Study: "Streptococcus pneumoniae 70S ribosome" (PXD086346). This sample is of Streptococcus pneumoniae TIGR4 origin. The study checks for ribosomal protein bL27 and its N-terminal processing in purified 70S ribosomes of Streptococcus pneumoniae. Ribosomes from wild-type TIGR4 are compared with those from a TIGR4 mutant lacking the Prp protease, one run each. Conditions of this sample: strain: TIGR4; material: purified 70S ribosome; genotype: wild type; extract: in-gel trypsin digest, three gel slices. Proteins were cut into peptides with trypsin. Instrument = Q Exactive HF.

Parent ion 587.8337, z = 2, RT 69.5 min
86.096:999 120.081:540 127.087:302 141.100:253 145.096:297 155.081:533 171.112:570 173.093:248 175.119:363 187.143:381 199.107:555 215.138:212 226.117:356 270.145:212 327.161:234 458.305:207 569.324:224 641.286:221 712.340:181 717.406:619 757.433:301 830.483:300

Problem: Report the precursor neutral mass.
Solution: The neutral mass is 1173.653 Da, from (m/z − 1.00728) × 2.

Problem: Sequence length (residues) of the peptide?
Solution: A total of 11 residues.

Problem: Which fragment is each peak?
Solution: 86.10: L/I immonium, 717.41: y6, 171.11: GL internal, 155.08: b2-H2O, 187.14: TI-CO internal, 175.12: y1, 226.12: b3-H2O, 830.48: y7, 145.10: a2, 173.09: b2, 327.16: b4-H2O, 215.14: TI internal, 458.31: y4

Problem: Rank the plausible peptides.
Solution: ATATIMQGLLR (prob. 99%)

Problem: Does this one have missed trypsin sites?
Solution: Count: 0.

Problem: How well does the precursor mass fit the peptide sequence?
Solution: Calculated m/z: 587.8343; error: -1.0 ppm.